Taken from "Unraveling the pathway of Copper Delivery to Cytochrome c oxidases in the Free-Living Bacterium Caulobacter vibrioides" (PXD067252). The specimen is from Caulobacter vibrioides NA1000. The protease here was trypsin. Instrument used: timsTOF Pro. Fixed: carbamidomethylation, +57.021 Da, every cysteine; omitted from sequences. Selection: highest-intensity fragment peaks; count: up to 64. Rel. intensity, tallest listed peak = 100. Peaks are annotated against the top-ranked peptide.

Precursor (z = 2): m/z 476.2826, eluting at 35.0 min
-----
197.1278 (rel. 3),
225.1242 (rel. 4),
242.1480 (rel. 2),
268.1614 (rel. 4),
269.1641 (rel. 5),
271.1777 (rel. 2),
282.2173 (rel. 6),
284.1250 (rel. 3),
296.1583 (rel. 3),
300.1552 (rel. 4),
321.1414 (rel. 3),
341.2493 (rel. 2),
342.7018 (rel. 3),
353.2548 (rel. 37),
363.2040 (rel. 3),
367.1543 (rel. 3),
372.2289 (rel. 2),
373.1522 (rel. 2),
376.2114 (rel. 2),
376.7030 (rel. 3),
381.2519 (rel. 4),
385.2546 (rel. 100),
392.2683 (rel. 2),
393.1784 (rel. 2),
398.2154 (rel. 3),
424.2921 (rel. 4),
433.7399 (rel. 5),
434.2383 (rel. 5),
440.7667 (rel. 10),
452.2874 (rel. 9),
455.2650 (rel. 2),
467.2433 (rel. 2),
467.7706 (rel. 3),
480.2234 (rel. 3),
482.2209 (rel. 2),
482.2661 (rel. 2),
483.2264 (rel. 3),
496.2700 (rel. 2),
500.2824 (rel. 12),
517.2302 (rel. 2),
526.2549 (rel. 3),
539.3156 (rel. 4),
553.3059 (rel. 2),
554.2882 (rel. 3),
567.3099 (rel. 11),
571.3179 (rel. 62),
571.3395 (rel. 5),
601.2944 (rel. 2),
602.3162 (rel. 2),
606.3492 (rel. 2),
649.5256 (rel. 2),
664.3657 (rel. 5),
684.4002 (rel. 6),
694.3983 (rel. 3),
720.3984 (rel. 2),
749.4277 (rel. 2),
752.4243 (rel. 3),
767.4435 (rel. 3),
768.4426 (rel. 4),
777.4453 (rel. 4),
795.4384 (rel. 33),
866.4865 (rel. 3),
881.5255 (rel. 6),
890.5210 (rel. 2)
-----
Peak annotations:
- internal LT(-h2o), 197.13
- b(3), 268.16
- y(2)-NH3, 271.18
- internal ADP, 284.13
- internal LAD, 300.16
- y(6) 2+, 342.70
- a(4), 353.25
- b(4), 381.25
- y(3), 385.25
- a(5), 424.29
- y(8) 2+, 440.77
- b(5), 452.29
- prec-NH3 2+, 467.77
- y(4)-H2O, 482.27
- y(4), 500.28
- a(6), 539.32
- y(5)-H2O, 553.31
- y(5)-NH3, 554.29
- b(6), 567.31
- y(5), 571.32
- b(7), 664.37
- y(6), 684.40
- y(7)-H2O, 749.43
- y(7), 767.44
- b(8), 777.45
Proposed peptides:
1. ALT(-h2o)LADPIR, highly likely
Molecular formula: C43H74N12O12 | Calculated mass: 950.5549 Da | Precursor error: -4.5 ppm | Backbone bonds with an ion: 8 of 8 | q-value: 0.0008 | Protein match: 5'-nucleotidase SurE (surE, B8GX52) | Taxon: Caulobacter vibrioides | Order not fixed by the main ion series: none